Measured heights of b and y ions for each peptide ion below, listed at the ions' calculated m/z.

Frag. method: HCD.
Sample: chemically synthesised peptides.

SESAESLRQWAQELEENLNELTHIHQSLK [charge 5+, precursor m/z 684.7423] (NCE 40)
<pre>
• 147.113 — 49 y1+;
• 217.082 — 100 b2+;
• 260.197 — 20 y2+;
• 304.114 — 21 b3+;
• 347.229 — 31 y3+;
• 375.151 — 7 b4+;
• 431.748 — 12 y7++;
• 475.287 — 28 y4+;
• 482.272 — 8 y8++;
• 504.194 — 3 b5+;
• 538.814 — 5 y9++;
• 587.778 — 5 b10++;
• 603.336 — 9 y10++;
• 612.346 — 52 y5+;
• 623.297 — 11 b11++;
• 660.357 — 23 y11++;
• 687.326 — 9 b12++;
• 716.899 — 12 y12++;
• 725.430 — 27 y6+;
• 773.920 — 9 y13++;
• 838.442 — 10 y14++;
• 860.411 — 9 b8+;
• 862.489 — 24 y7+;
• 902.963 — 9 y15++;
• 959.505 — 9 y16++;
• 963.537 — 23 y8+;
• 988.469 — 13 b9+;
• 1076.621 — 13 y9+;
• 1174.549 — 9 b10+;
• 1245.586 — 14 b11+;
• 1319.707 — 10 y11+;
• 1373.644 — 5 b12+
</pre>

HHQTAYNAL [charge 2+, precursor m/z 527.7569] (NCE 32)
<pre>
• 132.102 — 42 y1+;
• 203.139 — 32 y2+;
• 252.619 — 16 b4++;
• 275.125 — 58 b2+;
• 288.138 — 18 b5++;
• 369.670 — 19 b6++;
• 403.184 — 16 b3+;
• 426.691 — 67 b7++;
• 462.210 — 42 b8++;
• 504.231 — 17 b4+;
• 575.268 — 100 b5+;
• 738.332 — 64 b6+;
• 852.375 — 43 b7+;
• 923.412 — 23 b8+
</pre>

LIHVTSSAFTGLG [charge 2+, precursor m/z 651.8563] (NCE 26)
<pre>
• 189.123 — 38 y2+;
• 227.175 — 3 b2+;
• 246.145 — 20 y3+;
• 347.193 — 23 y4+;
• 364.234 — 13 b3+;
• 405.229 — 4 b8++;
• 463.303 — 16 b4+;
• 478.764 — 9 b9++;
• 494.261 — 5 y5+;
• 529.287 — 17 b10++;
• 557.798 — 31 b11++;
• 564.350 — 12 b5+;
• 614.340 — 7 b12++;
• 651.382 — 14 b6+;
• 738.414 — 8 b7+;
• 809.452 — 38 b8+;
• 956.520 — 50 b9+;
• 1057.568 — 26 b10+;
• 1076.537 — 2 y11+;
• 1114.589 — 100 b11+
</pre>

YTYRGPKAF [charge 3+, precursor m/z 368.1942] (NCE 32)
<pre>
• 166.086 — 100 y1+;
• 183.113 — 1 y3++;
• 237.123 — 88 y2+;
• 265.118 — 6 b2+;
• 338.200 — 2 y6++;
• 365.218 — 6 y3+;
• 419.732 — 15 y7++;
• 462.271 — 1 y4+;
• 469.248 — 2 b8++;
• 470.256 — 18 y8++;
• 519.293 — 4 y5+;
• 675.394 — 7 y6+;
• 838.457 — 6 y7+
</pre>

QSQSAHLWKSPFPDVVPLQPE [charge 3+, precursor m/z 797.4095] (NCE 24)
<pre>
• 148.060 — 1 y1+;
• 216.098 — 1 b2+;
• 245.113 — 100 y2+;
• 344.156 — 1 b3+;
• 373.172 — 1 y3+;
• 431.188 — 1 b4+;
• 502.226 — 1 b5+;
• 533.775 — 1 b9++;
• 577.291 — 1 b10++;
• 583.309 — 2 y5+;
• 639.284 — 1 b6+;
• 682.377 — 1 y6+;
• 699.352 — 1 b12++;
• 747.878 — 1 b13++;
• 752.369 — 2 b7+;
• 805.392 — 1 b14++;
• 854.926 — 3 b15++;
• 904.460 — 19 b16++;
• 938.448 — 2 b8+;
• 952.986 — 1 b17++;
• 993.525 — 1 y9+;
• 1009.528 — 8 b18++;
• 1024.036 — 2 y18++;
• 1066.543 — 2 b9+;
• 1073.558 — 41 b19++;
• 1153.575 — 1 b10+;
• 1397.696 — 1 b12+;
• 1609.776 — 1 b14+;
• 1708.844 — 1 b15+;
• 1807.913 — 2 b16+
</pre>

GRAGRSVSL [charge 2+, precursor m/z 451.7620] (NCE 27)
<pre>
• 132.102 — 49 y1+;
• 214.130 — 20 b2+;
• 219.134 — 82 y2+;
• 249.648 — 30 b5++;
• 293.164 — 20 b6++;
• 342.699 — 19 b7++;
• 386.215 — 33 b8++;
• 423.251 — 8 y8++;
• 618.357 — 21 y6+;
• 689.394 — 100 y7+
</pre>

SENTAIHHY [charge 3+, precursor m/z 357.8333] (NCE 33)
<pre>
• 182.081 — 19 y1+;
• 217.082 — 18 b2+;
• 319.140 — 100 y2+;
• 320.664 — 8 y5++;
• 456.199 — 40 y3+;
• 569.283 — 14 y4+;
• 640.320 — 18 y5+;
• 741.368 — 6 y6+
</pre>

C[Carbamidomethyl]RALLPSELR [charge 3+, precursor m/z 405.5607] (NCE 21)
<pre>
• 175.119 — 2 y1+;
• 251.134 — 7 b4++;
• 288.203 — 7 y2+;
• 301.169 — 100 y5++;
• 307.676 — 7 b5++;
• 356.202 — 1 b6++;
• 357.711 — 3 y6++;
• 388.176 — 4 b3+;
• 417.246 — 4 y3+;
• 501.260 — 85 b4+;
• 504.278 — 22 y4+;
• 601.330 — 84 y5+;
• 614.344 — 61 b5+
</pre>

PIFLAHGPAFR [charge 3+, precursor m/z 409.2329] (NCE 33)
<pre>
• 175.119 — 13 y1+;
• 211.144 — 17 b2+;
• 245.642 — 6 y4++;
• 274.153 — 1 y5++;
• 322.187 — 8 y2+;
• 340.200 — 5 b6++;
• 342.682 — 54 y6++;
• 358.213 — 14 b3+;
• 368.711 — 2 b7++;
• 378.201 — 20 y7++;
• 393.224 — 9 y3+;
• 434.743 — 13 y8++;
• 471.297 — 7 b4+;
• 490.277 — 38 y4+;
• 508.277 — 20 y9++;
• 542.334 — 6 b5+;
• 547.299 — 100 y5+;
• 564.819 — 6 y10++;
• 684.358 — 33 y6+;
• 755.395 — 34 y7+;
• 868.479 — 11 y8+;
• 1015.547 — 2 y9+
</pre>

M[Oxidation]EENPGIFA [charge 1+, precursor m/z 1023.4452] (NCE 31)
<pre>
• 237.123 — 17 y2+;
• 277.085 — 48 b2+;
• 350.207 — 4 y3+;
• 406.128 — 44 b3+;
• 407.229 — 2 y4+;
• 504.282 — 100 y5+;
• 520.171 — 46 b4+;
• 617.224 — 4 b5+;
• 618.325 — 3 y6+;
• 674.245 — 24 b6+;
• 787.329 — 31 b7+;
• 934.398 — 6 b8+
</pre>

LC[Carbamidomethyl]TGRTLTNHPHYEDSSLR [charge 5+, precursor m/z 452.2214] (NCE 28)
<pre>
• 175.119 — 45 y1+;
• 188.121 — 3 y3++;
• 231.637 — 3 y4++;
• 274.122 — 26 b2+;
• 288.203 — 64 y2+;
• 345.174 — 3 b6++;
• 375.235 — 100 y3+;
• 414.195 — 8 y10+++;
• 435.204 — 9 y7++;
• 462.267 — 88 y4+;
• 463.567 — 11 b12+++;
• 485.892 — 3 y12+++;
• 503.733 — 27 y8++;
• 552.259 — 61 y9++;
• 560.935 — 6 b14+++;
• 577.294 — 95 y5+;
• 577.790 — 8 b10++;
• 599.278 — 21 b15+++;
• 620.789 — 4 y10++;
• 626.317 — 10 b11++;
• 628.310 — 42 y16+++;
• 661.993 — 28 y17+++;
• 677.810 — 6 y11++;
• 689.340 — 15 b6+;
• 694.846 — 20 b12++;
• 706.337 — 38 y6+;
• 728.334 — 13 y12++;
• 776.378 — 3 b13++;
• 784.876 — 9 y13++;
• 869.400 — 38 y7+;
• 898.413 — 3 b15++;
• 1006.459 — 4 y8+;
• 1017.515 — 3 b9+;
• 1103.512 — 9 y9+
</pre>

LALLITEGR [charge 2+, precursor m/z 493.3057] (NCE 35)
<pre>
• 175.119 — 19 y1+;
• 185.128 — 61 b2+;
• 232.140 — 13 y2+;
• 298.213 — 45 b3+;
• 361.183 — 7 y3+;
• 411.297 — 6 b4+;
• 462.231 — 56 y4+;
• 575.315 — 100 y5+;
• 688.399 — 72 y6+;
• 801.483 — 46 y7+;
• 872.520 — 20 y8+
</pre>

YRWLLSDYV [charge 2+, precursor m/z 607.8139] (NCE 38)
<pre>
• 118.086 — 13 y1+;
• 281.150 — 13 y2+;
• 320.172 — 11 b2+;
• 506.251 — 5 b3+;
• 619.335 — 18 b4+;
• 732.419 — 12 b5+;
• 934.478 — 100 b7+
</pre>

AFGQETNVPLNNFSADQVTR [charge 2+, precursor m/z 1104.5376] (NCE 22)
<pre>
• 175.119 — 4 y1+;
• 219.113 — 1 b2+;
• 276.134 — 1 b3+;
• 375.235 — 2 y3+;
• 404.193 — 3 b4+;
• 503.294 — 5 y4+;
• 533.235 — 5 b5+;
• 618.321 — 4 y5+;
• 634.283 — 3 b6+;
• 681.344 — 1 y12++;
• 689.358 — 3 y6+;
• 748.326 — 6 b7+;
• 776.390 — 7 y7+;
• 838.424 — 1 y15++;
• 847.394 — 58 b8+;
• 902.945 — 1 y16++;
• 923.458 — 4 y8+;
• 944.447 — 1 b9+;
• 995.485 — 4 y18++;
• 1037.501 — 6 y9+;
• 1057.531 — 3 b10+;
• 1069.019 — 1 y19++;
• 1151.544 — 5 y10+;
• 1171.574 — 2 b11+;
• 1264.628 — 2 y11+;
• 1285.617 — 1 b12+;
• 1361.681 — 100 y12+;
• 1432.686 — 2 b13+;
• 1460.749 — 6 y13+;
• 1519.718 — 1 b14+;
• 1574.792 — 4 y14+;
• 1590.755 — 1 b15+;
• 1675.840 — 3 y15+;
• 1705.782 — 1 b16+;
• 1804.882 — 1 y16+
</pre>